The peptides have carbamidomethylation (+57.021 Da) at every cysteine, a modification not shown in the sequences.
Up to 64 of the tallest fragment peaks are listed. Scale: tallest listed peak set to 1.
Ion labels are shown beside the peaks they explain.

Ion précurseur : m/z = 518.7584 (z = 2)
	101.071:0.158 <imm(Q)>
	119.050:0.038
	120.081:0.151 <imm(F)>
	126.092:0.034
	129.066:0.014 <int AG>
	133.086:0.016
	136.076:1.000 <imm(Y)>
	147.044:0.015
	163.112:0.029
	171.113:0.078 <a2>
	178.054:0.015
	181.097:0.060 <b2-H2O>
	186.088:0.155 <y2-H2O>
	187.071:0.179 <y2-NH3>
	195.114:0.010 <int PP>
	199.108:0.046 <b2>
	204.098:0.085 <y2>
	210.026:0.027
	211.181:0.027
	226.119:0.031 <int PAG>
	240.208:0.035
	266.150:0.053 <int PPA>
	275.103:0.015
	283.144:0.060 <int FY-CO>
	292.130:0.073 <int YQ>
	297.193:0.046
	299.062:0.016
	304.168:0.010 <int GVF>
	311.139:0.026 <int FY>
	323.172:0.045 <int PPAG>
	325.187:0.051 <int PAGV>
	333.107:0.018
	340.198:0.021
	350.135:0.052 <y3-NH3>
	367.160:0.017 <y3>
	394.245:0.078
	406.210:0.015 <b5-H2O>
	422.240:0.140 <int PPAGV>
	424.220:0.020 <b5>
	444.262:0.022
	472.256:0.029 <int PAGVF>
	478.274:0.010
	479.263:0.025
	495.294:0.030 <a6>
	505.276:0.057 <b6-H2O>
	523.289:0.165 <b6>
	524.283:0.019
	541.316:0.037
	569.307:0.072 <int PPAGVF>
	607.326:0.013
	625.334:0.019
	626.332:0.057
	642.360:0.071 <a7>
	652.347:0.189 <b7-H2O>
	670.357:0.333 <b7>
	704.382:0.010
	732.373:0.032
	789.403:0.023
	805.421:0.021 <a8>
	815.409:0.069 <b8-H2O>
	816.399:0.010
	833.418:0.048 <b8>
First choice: TPPAGVFYQG [very high]
Mods: none
Molecular formula: C49H69N11O14
Precursor mass error: -0.3 ppm
Measured neutral mass: 1035.502 Da
Peptide ends: one end was not made by the enzyme
Order not shown by the fragments: T1-P2, P3-G5, Q9-G10

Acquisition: The proteins underwent trypsin digestion. Acquisition details: instrument Q Exactive, fragmentation HCD.